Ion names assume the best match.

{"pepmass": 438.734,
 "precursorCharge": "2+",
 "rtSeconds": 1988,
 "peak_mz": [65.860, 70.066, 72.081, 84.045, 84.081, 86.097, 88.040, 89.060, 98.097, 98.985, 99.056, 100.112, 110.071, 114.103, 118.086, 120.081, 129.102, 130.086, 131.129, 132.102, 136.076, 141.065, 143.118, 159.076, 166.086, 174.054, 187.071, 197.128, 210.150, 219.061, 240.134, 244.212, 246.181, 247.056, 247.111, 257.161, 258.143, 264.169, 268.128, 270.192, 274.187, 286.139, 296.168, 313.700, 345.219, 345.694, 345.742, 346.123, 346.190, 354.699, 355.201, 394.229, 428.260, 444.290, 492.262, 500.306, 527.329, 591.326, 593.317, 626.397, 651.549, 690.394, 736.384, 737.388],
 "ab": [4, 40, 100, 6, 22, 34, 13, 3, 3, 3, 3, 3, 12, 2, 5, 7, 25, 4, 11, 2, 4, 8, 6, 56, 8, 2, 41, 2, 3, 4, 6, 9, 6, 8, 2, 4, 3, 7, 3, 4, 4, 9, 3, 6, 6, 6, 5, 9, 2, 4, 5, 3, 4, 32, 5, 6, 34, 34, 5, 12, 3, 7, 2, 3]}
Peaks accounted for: 118.086 y1 +V; 274.187 y2 +R; 444.290 y4 +GL; 591.326 y5 +M(+15.99); 296.168 y5²⁺; 690.394 y6 +V; 187.071 b2 +DA; 286.139 b3 +V; 257.161 y2-NH3; 527.329 y5-CH4SO; 264.169 y5-CH4SO²⁺; 626.397 y6-CH4SO; 268.128 b3-H2O; 88.040 a1; 159.076 a2; 258.143 a3; 247.111 internal-VM(+15.99); 270.192 internal-LR; 72.081 immonium V; 86.097 immonium L/I
Best match: DAVM(+15.99)GLRV
Confidence in the match: almost certain
Mods: oxidation on M4; Bond coverage: 5 of 7; Protein match: von Willebrand factor (VWF, P04275); Organism: Homo sapiens; Observed mass: 875.453 Da

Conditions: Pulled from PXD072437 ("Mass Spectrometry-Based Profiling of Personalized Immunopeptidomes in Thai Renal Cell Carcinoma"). Sample origin: Homo sapiens. Experimental condition: material: kidney tumour tissue; clinical group: renal cell carcinoma; extract: HLA class I immunopeptides (W6/32 immunoprecipitation); fraction: 3. No protease step here; the peptides were measured undigested. Acquisition instrument: Q Exactive HF.